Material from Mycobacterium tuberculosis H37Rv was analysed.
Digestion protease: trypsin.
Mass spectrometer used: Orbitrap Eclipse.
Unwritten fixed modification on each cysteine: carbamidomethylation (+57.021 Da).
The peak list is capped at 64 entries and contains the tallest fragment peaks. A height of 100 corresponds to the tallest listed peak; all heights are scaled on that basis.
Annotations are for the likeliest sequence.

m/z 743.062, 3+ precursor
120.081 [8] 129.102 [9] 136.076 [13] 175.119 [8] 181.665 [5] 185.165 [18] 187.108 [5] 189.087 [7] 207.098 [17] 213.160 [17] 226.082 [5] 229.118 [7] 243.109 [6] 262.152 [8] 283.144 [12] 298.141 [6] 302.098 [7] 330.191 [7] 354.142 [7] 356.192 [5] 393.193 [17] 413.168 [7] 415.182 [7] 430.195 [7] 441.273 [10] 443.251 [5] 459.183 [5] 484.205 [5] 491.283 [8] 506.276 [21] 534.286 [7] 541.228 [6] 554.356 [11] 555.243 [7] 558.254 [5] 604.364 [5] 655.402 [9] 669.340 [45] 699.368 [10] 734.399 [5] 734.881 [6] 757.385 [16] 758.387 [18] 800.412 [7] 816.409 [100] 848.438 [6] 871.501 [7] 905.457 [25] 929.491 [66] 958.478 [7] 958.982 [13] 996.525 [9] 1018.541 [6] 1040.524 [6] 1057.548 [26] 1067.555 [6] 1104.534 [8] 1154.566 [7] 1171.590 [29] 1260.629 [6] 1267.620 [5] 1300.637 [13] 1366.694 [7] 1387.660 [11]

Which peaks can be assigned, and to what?
ion	m/z
a2	185.165
y2-H2O	189.087
y2	207.098
b2	213.160
int(GDE)	302.098
int(PDEA)	413.168
int(LGDE)	415.182
b4	441.273
int(VELT)	443.251
int(PDEAA)	484.205
y5	491.283
b5	554.356
int(PDEAAA)	555.243
y6	604.364
b6	655.402
y8	848.438
y9	905.457
y19++	958.478
y19++ isotope	958.982
b9	996.525
y10	1018.541
y21++	1057.548
b10	1067.555

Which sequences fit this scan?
{"LVVELTPDEAAALGDELKGVTS": "99%"}
Further peaks fit a co-eluting peptide: VSENQLFYLMSR, 2+, precursor 743.87. Ions: y1 175.119, b2 187.108, y2 262.152, y3 393.193, b4 430.195, y4 506.276, b5 558.254, y5 669.340, y6 816.409, y7 929.491, y9 1171.590, y10 1300.637, y11 1387.660